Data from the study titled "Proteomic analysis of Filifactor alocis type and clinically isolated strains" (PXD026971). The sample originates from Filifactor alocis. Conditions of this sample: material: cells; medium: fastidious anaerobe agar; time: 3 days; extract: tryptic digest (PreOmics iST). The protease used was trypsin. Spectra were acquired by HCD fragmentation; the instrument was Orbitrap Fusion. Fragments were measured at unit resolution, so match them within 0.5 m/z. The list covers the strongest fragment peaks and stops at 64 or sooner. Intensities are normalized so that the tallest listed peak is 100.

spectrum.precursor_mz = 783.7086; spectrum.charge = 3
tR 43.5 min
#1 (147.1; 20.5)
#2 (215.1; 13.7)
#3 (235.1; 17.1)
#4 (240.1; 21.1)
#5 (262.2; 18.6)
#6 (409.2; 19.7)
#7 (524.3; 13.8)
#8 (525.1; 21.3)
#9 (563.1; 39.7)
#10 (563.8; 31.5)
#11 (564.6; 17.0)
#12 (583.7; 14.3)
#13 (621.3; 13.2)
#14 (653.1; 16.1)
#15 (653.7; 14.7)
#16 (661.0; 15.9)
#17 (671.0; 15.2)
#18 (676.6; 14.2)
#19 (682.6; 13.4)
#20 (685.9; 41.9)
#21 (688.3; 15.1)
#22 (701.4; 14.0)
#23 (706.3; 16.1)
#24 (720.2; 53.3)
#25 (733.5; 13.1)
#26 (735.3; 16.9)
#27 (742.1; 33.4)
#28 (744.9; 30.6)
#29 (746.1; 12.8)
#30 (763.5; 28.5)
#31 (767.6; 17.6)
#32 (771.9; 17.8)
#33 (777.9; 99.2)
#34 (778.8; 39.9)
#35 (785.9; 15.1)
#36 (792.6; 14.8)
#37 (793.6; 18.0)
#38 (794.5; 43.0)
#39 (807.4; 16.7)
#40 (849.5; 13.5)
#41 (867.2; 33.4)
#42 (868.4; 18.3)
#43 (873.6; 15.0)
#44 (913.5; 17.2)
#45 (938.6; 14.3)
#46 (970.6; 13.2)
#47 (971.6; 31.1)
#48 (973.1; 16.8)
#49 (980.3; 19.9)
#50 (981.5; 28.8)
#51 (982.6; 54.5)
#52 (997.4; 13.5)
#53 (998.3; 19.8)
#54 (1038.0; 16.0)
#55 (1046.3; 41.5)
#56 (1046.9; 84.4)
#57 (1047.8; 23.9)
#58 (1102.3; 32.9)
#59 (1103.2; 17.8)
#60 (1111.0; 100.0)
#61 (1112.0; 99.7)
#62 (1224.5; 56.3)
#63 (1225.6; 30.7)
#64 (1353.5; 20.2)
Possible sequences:
1) KEESTSTPHKDEITIEDFDK (very strong, 99%)
Mods: none
Molecular formula: C100H157N25O40
Calculated mass: 2348.1020 Da
Error: +0.9 ppm
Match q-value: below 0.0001
From protein: Methionine--tRNA ligase (metG, D6GRZ5)
Ions assigned:
#1 (147.1; 20.5) (y1)
#2 (215.1; 13.7) (?)
#3 (235.1; 17.1) (?)
#4 (240.1; 21.1) (b2-H2O)
#5 (262.2; 18.6) (y2)
#6 (409.2; 19.7) (y3)
#7 (524.3; 13.8) (y4)
#8 (525.1; 21.3) (?)
#9 (563.1; 39.7) (b10++)
#10 (563.8; 31.5) (?)
#11 (564.6; 17.0) (?)
#12 (583.7; 14.3) (?)
#13 (621.3; 13.2) (?)
#14 (653.1; 16.1) (y5)
#15 (653.7; 14.7) (?)
#16 (661.0; 15.9) (?)
#17 (671.0; 15.2) (?)
#18 (676.6; 14.2) (?)
#19 (682.6; 13.4) (?)
#20 (685.9; 41.9) (?)
#21 (688.3; 15.1) (?)
#22 (701.4; 14.0) (?)
#23 (706.3; 16.1) (?)
#24 (720.2; 53.3) (?)
#25 (733.5; 13.1) (?)
#26 (735.3; 16.9) (?)
#27 (742.1; 33.4) (b13++)
#28 (744.9; 30.6) (?)
#29 (746.1; 12.8) (?)
#30 (763.5; 28.5) (b7)
#31 (767.6; 17.6) (?)
#32 (771.9; 17.8) (?)
#33 (777.9; 99.2) (p-H2O+++)
#34 (778.8; 39.9) (?)
#35 (785.9; 15.1) (?)
#36 (792.6; 14.8) (b14++)
#37 (793.6; 18.0) (?)
#38 (794.5; 43.0) (?)
#39 (807.4; 16.7) (?)
#40 (849.5; 13.5) (?)
#41 (867.2; 33.4) (y7)
#42 (868.4; 18.3) (?)
#43 (873.6; 15.0) (?)
#44 (913.5; 17.2) (b16++)
#45 (938.6; 14.3) (y16++)
#46 (970.6; 13.2) (?)
#47 (971.6; 31.1) (?)
#48 (973.1; 16.8) (y17-H2O++)
#49 (980.3; 19.9) (y8 or b9-NH3)
#50 (981.5; 28.8) (?)
#51 (982.6; 54.5) (?)
#52 (997.4; 13.5) (b9)
#53 (998.3; 19.8) (?)
#54 (1038.0; 16.0) (?)
#55 (1046.3; 41.5) (?)
#56 (1046.9; 84.4) (y18++)
#57 (1047.8; 23.9) (?)
#58 (1102.3; 32.9) (b19++)
#59 (1103.2; 17.8) (?)
#60 (1111.0; 100.0) (y19++)
#61 (1112.0; 99.7) (?)
#62 (1224.5; 56.3) (y10)
#63 (1225.6; 30.7) (y10 13C)
#64 (1353.5; 20.2) (?)